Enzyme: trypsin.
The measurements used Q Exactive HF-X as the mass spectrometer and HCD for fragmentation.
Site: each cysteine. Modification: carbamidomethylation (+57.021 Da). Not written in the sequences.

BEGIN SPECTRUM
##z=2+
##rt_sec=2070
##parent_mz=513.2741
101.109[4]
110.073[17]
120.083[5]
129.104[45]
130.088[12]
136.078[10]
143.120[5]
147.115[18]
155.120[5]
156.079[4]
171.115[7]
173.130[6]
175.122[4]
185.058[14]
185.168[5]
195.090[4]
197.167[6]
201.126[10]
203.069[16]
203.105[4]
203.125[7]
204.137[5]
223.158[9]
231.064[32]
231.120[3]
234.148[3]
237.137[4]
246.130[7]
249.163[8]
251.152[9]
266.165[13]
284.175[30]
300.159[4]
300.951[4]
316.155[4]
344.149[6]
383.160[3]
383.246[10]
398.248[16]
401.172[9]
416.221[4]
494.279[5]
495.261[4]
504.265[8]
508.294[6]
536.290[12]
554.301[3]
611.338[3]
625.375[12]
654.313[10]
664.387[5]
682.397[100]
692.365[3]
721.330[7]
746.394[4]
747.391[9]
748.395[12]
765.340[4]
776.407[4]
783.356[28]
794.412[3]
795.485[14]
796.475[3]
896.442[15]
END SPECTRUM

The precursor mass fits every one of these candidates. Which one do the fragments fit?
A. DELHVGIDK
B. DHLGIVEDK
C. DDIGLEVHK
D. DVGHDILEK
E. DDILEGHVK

The answer is C. In terms of matched b and y ions, the counts are 2 for A, 2 for B, 9 for C, 1 for D and 6 for E.

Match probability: 0.99
Peak identities: y(1) = 147.115; y(2) = 284.175; y(3) = 383.246; y(5) = 625.375; y(6) = 682.397; y(7) = 795.485; y(7)(2+) = 398.248; b(2) = 231.064; b(3) = 344.149; b(4) = 401.172; y(1)-H2O = 129.104; y(1)-NH3 = 130.088; y(2)-H2O = 266.165; y(4)-H2O = 494.279; y(4)-NH3 = 495.261; y(6)-H2O = 664.387; b(4)-H2O = 383.160; a(2) = 203.069; a(3) = 316.155; precursor-H2O(2+) = 504.265; internal IG-CO = 143.120; internal IG = 171.115; internal VH = 237.137; internal GLE = 300.159; Imm-K = 101.109; Imm-H = 110.073